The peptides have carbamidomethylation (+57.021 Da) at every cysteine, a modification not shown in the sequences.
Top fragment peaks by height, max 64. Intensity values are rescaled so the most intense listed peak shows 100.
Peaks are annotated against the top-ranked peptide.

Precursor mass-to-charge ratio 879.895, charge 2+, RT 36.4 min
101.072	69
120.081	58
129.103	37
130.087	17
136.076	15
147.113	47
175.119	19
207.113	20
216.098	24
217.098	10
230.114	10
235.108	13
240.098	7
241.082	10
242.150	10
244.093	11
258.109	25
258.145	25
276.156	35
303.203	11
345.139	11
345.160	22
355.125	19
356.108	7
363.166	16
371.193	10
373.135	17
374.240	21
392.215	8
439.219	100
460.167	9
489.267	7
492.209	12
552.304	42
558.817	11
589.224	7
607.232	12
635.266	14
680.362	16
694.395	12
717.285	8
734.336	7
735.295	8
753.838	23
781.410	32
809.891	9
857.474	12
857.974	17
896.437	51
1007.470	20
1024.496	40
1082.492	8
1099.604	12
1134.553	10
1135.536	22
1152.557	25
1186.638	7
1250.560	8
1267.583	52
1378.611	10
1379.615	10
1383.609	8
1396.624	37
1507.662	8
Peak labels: {"101.072": "Q immonium", "120.081": "F immonium", "129.103": "y1-H2O", "130.087": "y1-NH3", "136.076": "Y immonium", "147.113": "y1", "207.113": "a2", "216.098": "int(SQ)", "217.098": "b2-H2O", "230.114": "int(TQ)", "235.108": "b2", "240.098": "int(QE-H2O)", "242.150": "int(QI)", "244.093": "int(DQ)", "258.109": "int(QE)", "258.145": "y2-H2O", "276.156": "y2", "345.139": "int(SQE)", "355.125": "int(QED-H2O)", "363.166": "b3", "373.135": "int(QED)", "439.219": "y3", "460.167": "int(SQED)", "492.209": "b4", "552.304": "y4", "589.224": "b5-H2O", "607.232": "b5", "680.362": "y5", "717.285": "b6-H2O", "735.295": "b6", "753.838": "y12-H2O^2", "781.410": "y6", "896.437": "y7", "1007.470": "y8-NH3", "1024.496": "y8", "1134.553": "y9-H2O", "1135.536": "y9-NH3", "1152.557": "y9", "1250.560": "y10-NH3", "1267.583": "y10", "1378.611": "y11-H2O", "1379.615": "y11-H2O+i", "1396.624": "y11", "1507.662": "y12-NH3"}
First choice: FSQEDQQDTQIYEK
Posterior probability: 99%
Could also be: none
Modified residues: none
Intensity explained: 82%
Backbone bonds with an ion: 12 of 13
Protein: DNA replication licensing factor MCM3 (MCM3, P25205)
Protein's organism: Homo sapiens
Measured neutral mass: 1757.775 Da
Stretches of unproven order: F1-S2

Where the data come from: Organism(s): Homo sapiens. Experimental condition: material: bladder tissue; method: LC-MS/MS, Q Exactive HF. Fragment ions were generated by HCD.